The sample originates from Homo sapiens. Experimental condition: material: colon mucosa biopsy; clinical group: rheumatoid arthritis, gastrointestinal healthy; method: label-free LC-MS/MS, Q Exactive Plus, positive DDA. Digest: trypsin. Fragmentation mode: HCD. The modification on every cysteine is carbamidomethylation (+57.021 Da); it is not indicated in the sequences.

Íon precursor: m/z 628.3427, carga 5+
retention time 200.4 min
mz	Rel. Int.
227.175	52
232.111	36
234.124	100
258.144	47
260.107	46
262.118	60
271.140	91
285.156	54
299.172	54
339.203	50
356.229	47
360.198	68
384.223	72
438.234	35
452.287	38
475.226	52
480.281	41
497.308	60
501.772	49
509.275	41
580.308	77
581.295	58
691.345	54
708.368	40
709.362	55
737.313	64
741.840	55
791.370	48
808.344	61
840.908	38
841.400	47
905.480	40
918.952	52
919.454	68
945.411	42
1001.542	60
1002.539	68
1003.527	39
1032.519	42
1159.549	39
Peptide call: LLGNVLVCVLAHHFGKEFTPPVQ[Deamidated]AAYQK 65%; alternatively LLGNVLVCVLAHHFGKEFTPPVQAAYQK at M+1 25%
Deamidation and a 13C precursor both add about 1 Da.
Source protein: Hemoglobin subunit beta (HBB, P68871)
Residues: 106-133
Organism: Homo sapiens
Precursor neutral mass: 3136.677 Da
Peak labels (top candidate):
227.18	b2
258.14	y2-NH3
271.14	internal-GNV
285.16	internal-LGN
438.23	y3
480.28	b5-NH3
497.31	b5
501.77	y9 2+
509.28	y4
580.31	y5
709.36	y6
905.48	y8
1002.54	y9